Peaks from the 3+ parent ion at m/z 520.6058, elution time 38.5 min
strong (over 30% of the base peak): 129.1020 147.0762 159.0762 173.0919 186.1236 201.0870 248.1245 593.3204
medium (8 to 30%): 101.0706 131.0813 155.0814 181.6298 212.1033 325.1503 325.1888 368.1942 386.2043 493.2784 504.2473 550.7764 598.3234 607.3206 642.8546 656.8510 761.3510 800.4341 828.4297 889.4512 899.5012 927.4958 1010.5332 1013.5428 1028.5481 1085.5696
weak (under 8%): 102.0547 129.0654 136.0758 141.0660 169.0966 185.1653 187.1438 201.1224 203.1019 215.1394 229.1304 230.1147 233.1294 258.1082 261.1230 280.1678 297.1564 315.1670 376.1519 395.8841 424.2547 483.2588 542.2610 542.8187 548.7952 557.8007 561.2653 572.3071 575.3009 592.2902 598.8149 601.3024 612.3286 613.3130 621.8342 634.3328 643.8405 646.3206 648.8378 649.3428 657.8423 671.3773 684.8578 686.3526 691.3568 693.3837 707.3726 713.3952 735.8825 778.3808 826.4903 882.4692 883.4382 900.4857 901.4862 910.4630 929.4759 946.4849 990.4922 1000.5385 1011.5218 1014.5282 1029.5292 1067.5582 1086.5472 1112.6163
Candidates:
#1 AEGKPYDKPNIVTGA | 99%
Mods: none; Mass error: -2.3 ppm; Intensity explained: 41%; Bonds covered: 12 of 14; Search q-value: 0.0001; Cleavage: one end was not made by the enzyme; Order taken from the database: A1-E2, P9-N10
Identified fragments: 102.0547 [imm E], 129.0654 [y2-H2O], 136.0758 [imm Y], 147.0762 [y2], 173.0919 [a2], 201.0870 [b2], 230.1147 [a3], 233.1294 [b5-H2O++], 248.1245 [y3], 258.1082 [b3], 297.1564 [int. EGK-H2O], 315.1670 [int. EGK], 325.1888 [int. PNI], 368.1942 [b4-H2O], 376.1519 [int. PYD], 386.2043 [b4], 424.2547 [int. PNIV], 483.2588 [b5], 504.2473 [int. KPYD], 542.2610 [b10-NH3++], 550.7764 [b10++], 601.3024 [int. PYDKP], 607.3206 [b11++], 642.8546 [y12-H2O++], 646.3206 [b6], 656.8510 [b12++], 671.3773 [y7], 707.3726 [b13++], 735.8825 [b14++], 761.3510 [b7], 889.4512 [b8]

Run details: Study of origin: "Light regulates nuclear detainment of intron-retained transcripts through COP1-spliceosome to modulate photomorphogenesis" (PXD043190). Material from Arabidopsis thaliana was analysed. Sample details: genotype: DCS1 overexpression (YFP tag); treatment: immunoprecipitation bait DCS1 (YFP tag). The enzyme used for digestion was trypsin. The mass spectrometer used was Orbitrap Fusion, with HCD as the fragmentation method.